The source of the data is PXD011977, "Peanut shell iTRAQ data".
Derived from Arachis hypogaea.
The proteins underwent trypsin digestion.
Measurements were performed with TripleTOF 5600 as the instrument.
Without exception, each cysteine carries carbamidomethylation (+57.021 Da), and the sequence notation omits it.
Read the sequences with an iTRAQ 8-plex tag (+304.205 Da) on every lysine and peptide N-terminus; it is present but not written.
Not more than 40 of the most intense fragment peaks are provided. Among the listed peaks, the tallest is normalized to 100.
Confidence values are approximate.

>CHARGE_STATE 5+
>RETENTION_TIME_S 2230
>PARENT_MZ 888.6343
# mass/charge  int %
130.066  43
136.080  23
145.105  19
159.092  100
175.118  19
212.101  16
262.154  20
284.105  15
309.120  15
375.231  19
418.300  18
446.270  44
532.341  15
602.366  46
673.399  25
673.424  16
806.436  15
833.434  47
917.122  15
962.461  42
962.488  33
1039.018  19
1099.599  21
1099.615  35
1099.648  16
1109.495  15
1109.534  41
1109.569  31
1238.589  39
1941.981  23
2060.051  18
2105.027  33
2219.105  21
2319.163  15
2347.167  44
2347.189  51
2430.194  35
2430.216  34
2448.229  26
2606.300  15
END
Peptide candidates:
  LNAQRPDNRIESEGGYIETWNPNNQEFECAGVALSR 50%
  LNAQRPDNRLESEGGYIETWNPNNQEFECAGVALSR 50%
Precursor neutral mass: 4438.135 Da
Ion assignments for the first candidate:
159.09  imm W
2347.19  b18+
833.43  y8+
602.37  y6+
446.27  y4+
962.46  y9+
1109.53  y10+
1238.59  y11+
1099.62  b7+
2430.22  b19-H2O+
962.49  b15-H2O++
2105.03  b16+
1109.57  b17++
2448.23  b19+
673.40  y7+
1941.98  b15+
262.15  y2+
175.12  y1+
375.23  y3+
418.30  b1+
212.10  int. NP
532.34  b2+
806.44  b11++